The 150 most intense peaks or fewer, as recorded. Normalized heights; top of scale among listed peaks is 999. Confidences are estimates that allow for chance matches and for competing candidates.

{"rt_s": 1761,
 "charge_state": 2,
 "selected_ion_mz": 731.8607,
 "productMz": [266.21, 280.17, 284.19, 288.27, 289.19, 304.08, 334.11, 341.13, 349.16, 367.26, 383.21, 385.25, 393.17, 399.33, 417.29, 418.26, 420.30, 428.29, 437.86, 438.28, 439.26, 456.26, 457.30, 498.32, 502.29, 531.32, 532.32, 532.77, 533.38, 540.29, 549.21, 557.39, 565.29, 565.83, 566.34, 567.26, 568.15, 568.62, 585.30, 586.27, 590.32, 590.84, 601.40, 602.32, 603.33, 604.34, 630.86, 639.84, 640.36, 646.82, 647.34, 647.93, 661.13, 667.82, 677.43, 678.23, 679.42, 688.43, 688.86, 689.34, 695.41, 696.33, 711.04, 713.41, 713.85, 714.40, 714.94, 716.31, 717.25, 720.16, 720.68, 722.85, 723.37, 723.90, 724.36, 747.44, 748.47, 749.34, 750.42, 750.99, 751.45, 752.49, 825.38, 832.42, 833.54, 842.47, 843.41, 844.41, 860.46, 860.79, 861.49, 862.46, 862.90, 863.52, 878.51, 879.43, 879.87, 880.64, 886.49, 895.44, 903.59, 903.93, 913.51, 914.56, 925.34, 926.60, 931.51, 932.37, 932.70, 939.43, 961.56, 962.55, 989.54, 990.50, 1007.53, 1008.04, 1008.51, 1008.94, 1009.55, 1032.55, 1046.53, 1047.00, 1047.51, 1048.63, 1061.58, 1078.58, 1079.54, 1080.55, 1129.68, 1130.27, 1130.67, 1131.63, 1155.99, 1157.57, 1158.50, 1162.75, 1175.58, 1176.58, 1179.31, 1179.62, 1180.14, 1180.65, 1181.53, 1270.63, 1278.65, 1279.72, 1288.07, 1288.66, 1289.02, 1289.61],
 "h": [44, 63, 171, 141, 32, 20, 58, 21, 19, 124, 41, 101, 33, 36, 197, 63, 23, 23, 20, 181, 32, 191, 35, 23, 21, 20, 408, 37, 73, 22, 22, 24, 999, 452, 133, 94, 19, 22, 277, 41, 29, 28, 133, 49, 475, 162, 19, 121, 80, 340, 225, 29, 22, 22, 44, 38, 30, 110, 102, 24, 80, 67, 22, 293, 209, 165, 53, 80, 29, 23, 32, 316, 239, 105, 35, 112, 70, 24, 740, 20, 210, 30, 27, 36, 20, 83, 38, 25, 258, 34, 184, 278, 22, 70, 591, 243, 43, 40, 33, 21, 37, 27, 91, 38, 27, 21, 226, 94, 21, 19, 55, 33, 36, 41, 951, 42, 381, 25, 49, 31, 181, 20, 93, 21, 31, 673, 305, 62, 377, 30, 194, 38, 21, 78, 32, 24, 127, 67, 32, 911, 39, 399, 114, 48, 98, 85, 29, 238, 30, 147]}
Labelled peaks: 288.27 y2, 417.29 y3, 532.32 y4, 603.33 y5, 750.42 y6, 878.51 y7, 1007.53 y8, 1078.58 y9, 1179.62 y10, 1278.65 y11, 639.84 y11++, 688.43 y12++, 284.19 b3, 385.25 b4, 456.26 b5, 585.30 b6, 713.41 b7, 860.46 b8, 931.51 b9, 1046.53 b10, 1175.58 b11, 1288.66 b12, 399.33 y3-H2O, 989.54 y8-H2O, 990.50 y8-NH3, 1061.58 y9-NH3, 266.21 b3-H2O, 367.26 b4-H2O, 438.28 b5-H2O, 695.41 b7-H2O, 842.47 b8-H2O, 913.51 b9-H2O, 1157.57 b11-H2O, 1270.63 b12-H2O, 428.29 a5, 722.85 precursor-H2O++, 418.26 y3 iso1, 439.26 b5-H2O iso1, 457.30 b5 iso1, 604.34 y5 iso1, 879.43 y7 iso1, 932.37 b9 iso1, 1079.54 y9 iso1, 1176.58 b11 iso1, 1279.72 y11 iso1
Ranking:
  SPVTAEQFADEIR (confidence 0.99)
Modifications: none
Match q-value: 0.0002
Protein: Alpha-1,4 glucan phosphorylase (Blon_0070, B7GSM2)
Protein positions: 34-46
Organism: Bifidobacterium longum

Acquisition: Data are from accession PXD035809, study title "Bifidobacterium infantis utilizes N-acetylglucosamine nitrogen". Species listed for the study: Bifidobacterium longum subsp. infantis and Bifidobacterium longum subsp. infantis ATCC 15697 = JCM 1222 = DSM 20088. Sample details: strain: ATCC 15697 (UMA 272); material: cells; medium: modified MRS with L-cysteine 0.03% only; time: mid-exponential phase. Enzyme: trypsin. Note that the instrument was Orbitrap Fusion. Fragment m/z values are accurate only to about 0.5.